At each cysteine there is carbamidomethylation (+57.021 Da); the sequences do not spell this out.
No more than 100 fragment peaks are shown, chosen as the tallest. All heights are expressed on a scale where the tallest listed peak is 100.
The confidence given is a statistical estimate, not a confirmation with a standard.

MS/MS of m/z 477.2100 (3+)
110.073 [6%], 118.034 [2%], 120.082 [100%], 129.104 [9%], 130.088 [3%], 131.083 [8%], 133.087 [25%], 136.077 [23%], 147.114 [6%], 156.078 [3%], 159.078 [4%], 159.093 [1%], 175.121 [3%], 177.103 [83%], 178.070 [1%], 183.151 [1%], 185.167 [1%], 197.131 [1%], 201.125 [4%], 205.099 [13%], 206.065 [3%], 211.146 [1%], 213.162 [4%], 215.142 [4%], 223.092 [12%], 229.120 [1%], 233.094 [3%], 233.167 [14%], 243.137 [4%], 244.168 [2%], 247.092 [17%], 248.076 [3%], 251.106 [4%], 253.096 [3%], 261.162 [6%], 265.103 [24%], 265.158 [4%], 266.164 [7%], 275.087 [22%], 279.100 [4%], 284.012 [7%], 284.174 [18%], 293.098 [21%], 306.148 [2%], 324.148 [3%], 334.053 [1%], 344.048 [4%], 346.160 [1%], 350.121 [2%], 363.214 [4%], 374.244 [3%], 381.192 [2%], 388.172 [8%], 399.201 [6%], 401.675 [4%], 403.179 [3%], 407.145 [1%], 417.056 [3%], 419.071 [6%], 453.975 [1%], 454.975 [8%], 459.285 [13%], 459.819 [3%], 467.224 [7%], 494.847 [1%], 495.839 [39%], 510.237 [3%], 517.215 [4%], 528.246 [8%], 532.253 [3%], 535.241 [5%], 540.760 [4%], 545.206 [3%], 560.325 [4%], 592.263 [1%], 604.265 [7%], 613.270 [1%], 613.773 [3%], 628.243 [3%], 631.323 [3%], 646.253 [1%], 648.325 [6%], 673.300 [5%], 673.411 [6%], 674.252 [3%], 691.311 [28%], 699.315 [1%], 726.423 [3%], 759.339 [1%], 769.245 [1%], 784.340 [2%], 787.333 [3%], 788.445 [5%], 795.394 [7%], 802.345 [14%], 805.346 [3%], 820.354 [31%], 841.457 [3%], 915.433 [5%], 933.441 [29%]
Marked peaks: 110.073 = Imm-H; 120.082 = Imm-F; 129.104 = y1-H2O; 130.088 = y1-NH3; 136.077 = Imm-Y; 147.114 = y1; 266.164 = y2-H2O; 284.174 = y2; 346.160 = y5^2; 350.121 = b2; 381.192 = y3-H2O; 399.201 = y3; 401.675 = y6-H2O^2; 467.224 = y7^2; 510.237 = y4-H2O; 528.246 = y4; 540.760 = y8^2; 545.206 = int YEDH; 592.263 = b4-H2O; 673.300 = y5-H2O; 691.311 = y5; 802.345 = y6-H2O; 820.354 = y6; 915.433 = y7-H2O; 933.441 = y7
Candidate: (ac)-FCFLEYEDHK
P(correct): 99%
Close rivals: -
Modifications: acetylation on the N-terminus
Chemical formula: C66H88N14O20S
Precursor mass error: +4.3 ppm
Intensity explained: 40%
Bonds covered: 8 of 9
Order not shown by the fragments: F1-C2

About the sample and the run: Sample origin: Homo sapiens. Fragmentation technique: HCD.